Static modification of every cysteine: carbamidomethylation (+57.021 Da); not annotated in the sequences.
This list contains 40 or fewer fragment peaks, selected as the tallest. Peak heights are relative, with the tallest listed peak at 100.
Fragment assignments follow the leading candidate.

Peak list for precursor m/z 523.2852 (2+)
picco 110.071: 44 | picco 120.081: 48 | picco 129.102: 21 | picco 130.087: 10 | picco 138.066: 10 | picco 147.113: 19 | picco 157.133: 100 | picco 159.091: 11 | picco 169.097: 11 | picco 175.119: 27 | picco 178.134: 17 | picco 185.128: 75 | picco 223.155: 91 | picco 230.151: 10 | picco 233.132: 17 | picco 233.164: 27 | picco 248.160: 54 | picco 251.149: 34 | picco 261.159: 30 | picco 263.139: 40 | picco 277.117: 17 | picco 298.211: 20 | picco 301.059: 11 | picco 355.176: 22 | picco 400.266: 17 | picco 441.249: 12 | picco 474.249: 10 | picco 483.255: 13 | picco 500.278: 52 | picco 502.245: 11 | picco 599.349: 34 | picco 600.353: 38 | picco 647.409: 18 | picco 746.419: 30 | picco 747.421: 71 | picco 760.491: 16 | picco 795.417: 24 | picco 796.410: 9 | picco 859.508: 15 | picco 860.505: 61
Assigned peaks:
147.113 y1 +K
441.249 y3 +FF
795.417 y6 +PAW
251.149 b2 +HI
129.102 y1-H2O
130.087 y1-NH3
223.155 a2
355.176 int PAW
502.245 int PAWF
110.071 immonium H
120.081 immonium F
159.091 immonium W
Candidate: HIPAWFFK
Estimated confidence: strong, 90%
Mass error: +1.3 ppm
Cleavages seen: 3 of 7
Order not fixed by the main ion series: H1-I2, P3-W5

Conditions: Peptides were generated by digestion with trypsin. The mass spectrometer used was Q Exactive, with HCD as the fragmentation method.